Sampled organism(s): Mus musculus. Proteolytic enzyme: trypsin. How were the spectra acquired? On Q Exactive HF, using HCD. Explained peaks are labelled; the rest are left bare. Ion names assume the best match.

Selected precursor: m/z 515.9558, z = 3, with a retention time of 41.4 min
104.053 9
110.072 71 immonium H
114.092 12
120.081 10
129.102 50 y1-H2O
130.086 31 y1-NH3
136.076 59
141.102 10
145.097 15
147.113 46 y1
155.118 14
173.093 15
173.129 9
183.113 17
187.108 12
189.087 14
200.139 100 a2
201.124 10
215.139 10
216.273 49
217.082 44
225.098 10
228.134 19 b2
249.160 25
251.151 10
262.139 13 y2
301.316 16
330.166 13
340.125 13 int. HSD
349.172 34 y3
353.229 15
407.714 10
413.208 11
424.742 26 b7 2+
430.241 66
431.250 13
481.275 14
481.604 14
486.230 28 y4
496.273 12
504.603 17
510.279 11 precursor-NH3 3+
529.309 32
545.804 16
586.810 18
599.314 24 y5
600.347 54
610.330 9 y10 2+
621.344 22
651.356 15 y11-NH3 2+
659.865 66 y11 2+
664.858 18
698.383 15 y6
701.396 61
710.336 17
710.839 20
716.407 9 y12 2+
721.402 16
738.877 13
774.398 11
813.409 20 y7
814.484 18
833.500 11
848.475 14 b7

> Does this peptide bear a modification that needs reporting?
No, none.

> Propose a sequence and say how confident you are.
NIVRLHDVLHSDK
ID confidence: 0.99
Other contenders: none

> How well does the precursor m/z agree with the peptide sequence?
The calculated value is m/z 515.9547, and the resulting error is +2.1 ppm.

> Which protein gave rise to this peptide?
Cyclin-dependent kinase 5 (Cdk5, P49615), residues 62 to 74.

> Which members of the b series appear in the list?
b2 and b7.